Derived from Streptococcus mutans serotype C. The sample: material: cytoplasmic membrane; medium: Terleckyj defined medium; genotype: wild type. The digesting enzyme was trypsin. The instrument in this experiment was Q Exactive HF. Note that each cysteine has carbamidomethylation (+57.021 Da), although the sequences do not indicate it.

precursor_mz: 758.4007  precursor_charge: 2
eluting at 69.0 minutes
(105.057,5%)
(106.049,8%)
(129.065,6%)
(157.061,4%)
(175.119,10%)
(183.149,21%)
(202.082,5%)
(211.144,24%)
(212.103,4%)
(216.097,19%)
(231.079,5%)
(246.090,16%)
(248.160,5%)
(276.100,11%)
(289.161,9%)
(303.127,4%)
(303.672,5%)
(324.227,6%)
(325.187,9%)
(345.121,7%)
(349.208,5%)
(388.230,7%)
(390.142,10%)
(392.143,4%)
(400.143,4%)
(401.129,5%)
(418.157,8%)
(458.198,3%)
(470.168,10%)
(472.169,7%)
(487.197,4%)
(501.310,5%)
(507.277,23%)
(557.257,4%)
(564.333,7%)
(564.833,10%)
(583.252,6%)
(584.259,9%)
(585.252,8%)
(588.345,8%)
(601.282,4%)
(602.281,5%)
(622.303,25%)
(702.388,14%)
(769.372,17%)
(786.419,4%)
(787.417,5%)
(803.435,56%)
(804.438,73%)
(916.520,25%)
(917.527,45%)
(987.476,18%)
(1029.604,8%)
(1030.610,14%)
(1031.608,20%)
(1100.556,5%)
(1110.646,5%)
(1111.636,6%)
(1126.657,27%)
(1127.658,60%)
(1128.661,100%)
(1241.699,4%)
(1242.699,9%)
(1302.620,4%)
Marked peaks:
175.119  y1 +R
289.161  y2 +N
388.230  y3 +V
501.310  y4 +L
588.345  y5 +S
702.388  y6 +N
803.435  y7 +T
916.520  y8 +I
1029.604  y9 +L
1126.657  y10 +P
276.100  b3 +SGM
390.142  b4 +N
487.197  b5 +P
470.168  b5-NH3
583.252  b6-NH3
303.127  internal-TNS
324.227  internal-PLI
325.187  internal-NPL
Proposed sequence: SGMNPLITNSLVNR
ID confidence: confident, 99%
Formula: C63H110N20O21S
Calculated mass: 1514.7875 Da
Matched intensity: 26%
Cleavages seen: 11 of 13
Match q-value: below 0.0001
Measured neutral mass: 1514.787 Da
Residues whose order the peaks leave open: S1-M3